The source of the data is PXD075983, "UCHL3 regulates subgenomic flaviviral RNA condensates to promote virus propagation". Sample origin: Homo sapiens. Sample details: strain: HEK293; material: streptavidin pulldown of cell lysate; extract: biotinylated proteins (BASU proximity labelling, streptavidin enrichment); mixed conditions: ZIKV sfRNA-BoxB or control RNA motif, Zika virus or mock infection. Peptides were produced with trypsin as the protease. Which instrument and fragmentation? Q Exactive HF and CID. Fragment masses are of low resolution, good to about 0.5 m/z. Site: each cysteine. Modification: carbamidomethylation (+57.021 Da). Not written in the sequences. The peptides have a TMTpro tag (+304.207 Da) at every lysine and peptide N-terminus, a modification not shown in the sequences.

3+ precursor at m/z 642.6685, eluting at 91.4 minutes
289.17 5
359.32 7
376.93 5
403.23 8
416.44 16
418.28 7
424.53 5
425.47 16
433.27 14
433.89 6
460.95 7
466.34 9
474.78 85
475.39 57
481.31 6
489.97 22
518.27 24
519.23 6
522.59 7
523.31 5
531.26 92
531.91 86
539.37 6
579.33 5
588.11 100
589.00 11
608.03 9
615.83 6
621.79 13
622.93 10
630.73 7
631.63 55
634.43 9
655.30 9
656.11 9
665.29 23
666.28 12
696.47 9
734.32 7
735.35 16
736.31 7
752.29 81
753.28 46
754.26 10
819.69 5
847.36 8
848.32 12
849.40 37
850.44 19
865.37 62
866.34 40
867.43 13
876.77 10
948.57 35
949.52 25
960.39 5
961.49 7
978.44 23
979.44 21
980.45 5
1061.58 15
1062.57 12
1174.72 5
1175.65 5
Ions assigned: y2 +NR 289.17, y3 +N 403.23, y4 +D 518.27, y5 +M[Oxidation] 665.29, y6 +S 752.29, y7 +L 865.37, y7^2+ 433.27, y8 +I 978.44, y8^2+ 489.97, y9^2+ +V 539.37, b1 +I 418.28, b3 +SE 634.43, b4 +T 735.35, b5 +N 849.40, b6 +V 948.57, b6^2+ 474.78, b7 +I 1061.58, b7^2+ 531.26, b8 +L 1174.72, b8^2+ 588.11, b9^2+ +S 631.63, b13^2+ 876.77, y6-18 734.32, y7-18 847.36, y7-17 848.32, y8-17 961.49, y4 isotope 519.23, y5 isotope 666.28, b4 isotope 736.31, y6 isotope 753.28, b5 isotope 850.44, y7 isotope 866.34, b6 isotope 949.52, b7 isotope 1062.57
What it could be:
- ISETNVILSM[Oxidation]DNNR	high
Chemical formula: C73[13C]7H137N21[15N]2O29S; Theoretical neutral mass: 1924.9849 Da; Error: -0.6 ppm; Explained intensity: 71%; Bond coverage: 12 of 13; Protein: Keratin, type II cytoskeletal 1 (KRT1, P04264); Residues: 330-343; Organism: Homo sapiens; Measured neutral mass: 1924.984 Da; Specificity: one end was not made by the enzyme